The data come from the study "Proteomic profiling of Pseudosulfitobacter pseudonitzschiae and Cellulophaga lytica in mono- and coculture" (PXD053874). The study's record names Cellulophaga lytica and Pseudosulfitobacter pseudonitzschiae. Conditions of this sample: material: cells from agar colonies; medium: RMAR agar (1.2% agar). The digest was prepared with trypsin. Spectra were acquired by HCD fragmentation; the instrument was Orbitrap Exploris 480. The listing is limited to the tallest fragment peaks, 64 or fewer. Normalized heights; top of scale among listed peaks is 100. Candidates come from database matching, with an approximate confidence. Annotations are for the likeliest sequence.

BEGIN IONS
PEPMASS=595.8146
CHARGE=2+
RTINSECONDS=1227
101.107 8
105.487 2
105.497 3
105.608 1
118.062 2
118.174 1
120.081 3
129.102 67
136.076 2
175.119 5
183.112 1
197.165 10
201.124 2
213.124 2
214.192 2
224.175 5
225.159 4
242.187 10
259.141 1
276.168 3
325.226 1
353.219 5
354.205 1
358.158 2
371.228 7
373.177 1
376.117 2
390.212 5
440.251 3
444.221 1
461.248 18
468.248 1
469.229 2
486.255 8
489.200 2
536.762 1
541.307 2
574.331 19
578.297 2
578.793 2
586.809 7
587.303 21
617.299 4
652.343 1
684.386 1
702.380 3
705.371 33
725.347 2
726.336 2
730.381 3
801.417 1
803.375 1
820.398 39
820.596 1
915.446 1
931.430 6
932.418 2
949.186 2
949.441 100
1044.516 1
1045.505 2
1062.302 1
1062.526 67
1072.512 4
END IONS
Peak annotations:
175.119	y1 +R
276.168	y2 +T
390.212	y3 +N
461.248	y4 +A
574.331	y5 +I
705.371	y6 +M
820.398	y7 +D
949.441	y8 +E
1062.526	y9 +L
242.187	b2 +KL
371.228	b3 +E
486.255	b4 +D
617.299	b5 +M
730.381	b6 +I
801.417	b7 +A
259.141	y2-NH3
444.221	y4-NH3
803.375	y7-NH3
931.430	y8-H2O
932.418	y8-NH3
1044.516	y9-H2O
1045.505	y9-NH3
224.175	b2-H2O
225.159	b2-NH3
353.219	b3-H2O
354.205	b3-NH3
468.248	b4-H2O
469.229	b4-NH3
101.107	a1
214.192	a2
586.809	parent-H2O²⁺
587.303	parent-NH3²⁺
358.158	int(LED)
376.117	int(EDM)
489.200	int(LEDM)
Sequences that fit: {"KLEDMIANTR": "very strong"}
Mods: none
Mass error: +1.8 ppm
Cleavages seen: 9 of 9
Taxon: Cellulophaga lytica
Observed mass: 1189.615 Da
Order taken from the database: none